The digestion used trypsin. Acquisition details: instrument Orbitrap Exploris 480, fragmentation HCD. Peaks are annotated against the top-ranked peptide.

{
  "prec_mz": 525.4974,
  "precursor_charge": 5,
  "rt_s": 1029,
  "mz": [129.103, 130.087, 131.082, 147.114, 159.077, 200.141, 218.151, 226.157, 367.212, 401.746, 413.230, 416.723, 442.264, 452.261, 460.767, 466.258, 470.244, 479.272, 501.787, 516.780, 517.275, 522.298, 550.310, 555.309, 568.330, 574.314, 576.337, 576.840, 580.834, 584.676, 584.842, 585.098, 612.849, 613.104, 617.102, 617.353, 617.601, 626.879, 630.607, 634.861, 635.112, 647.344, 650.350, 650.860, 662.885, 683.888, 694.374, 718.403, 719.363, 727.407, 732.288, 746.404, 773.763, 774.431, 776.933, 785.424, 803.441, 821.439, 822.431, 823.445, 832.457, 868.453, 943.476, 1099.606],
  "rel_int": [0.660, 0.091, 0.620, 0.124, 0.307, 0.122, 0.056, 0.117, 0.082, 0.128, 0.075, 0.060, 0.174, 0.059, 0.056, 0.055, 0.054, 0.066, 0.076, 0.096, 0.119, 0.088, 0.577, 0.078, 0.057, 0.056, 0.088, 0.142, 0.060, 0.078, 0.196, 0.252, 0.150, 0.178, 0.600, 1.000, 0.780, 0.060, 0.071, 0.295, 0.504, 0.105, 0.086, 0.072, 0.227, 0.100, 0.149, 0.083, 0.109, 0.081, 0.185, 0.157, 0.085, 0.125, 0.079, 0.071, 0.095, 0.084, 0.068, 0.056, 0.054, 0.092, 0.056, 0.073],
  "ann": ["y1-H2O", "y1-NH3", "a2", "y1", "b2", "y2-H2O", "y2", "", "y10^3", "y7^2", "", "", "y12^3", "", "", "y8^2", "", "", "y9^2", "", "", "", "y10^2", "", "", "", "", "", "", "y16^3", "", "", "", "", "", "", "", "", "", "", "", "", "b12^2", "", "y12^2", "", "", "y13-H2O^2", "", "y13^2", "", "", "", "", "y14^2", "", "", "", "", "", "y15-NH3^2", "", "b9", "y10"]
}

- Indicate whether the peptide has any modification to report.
  Modifications to report: none.

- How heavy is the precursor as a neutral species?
  Computed: 2622.451 Da. Method: (m/z − 1.00728) × 5.

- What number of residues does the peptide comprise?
  The peptide has 24 residues.

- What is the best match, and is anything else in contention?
  SAEVRESIAKVEPKPAEVRESIAK (confidence 0.99)

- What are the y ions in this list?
  y1, y2, y7, y8, y9, y10, y12, y13, y14 and y16.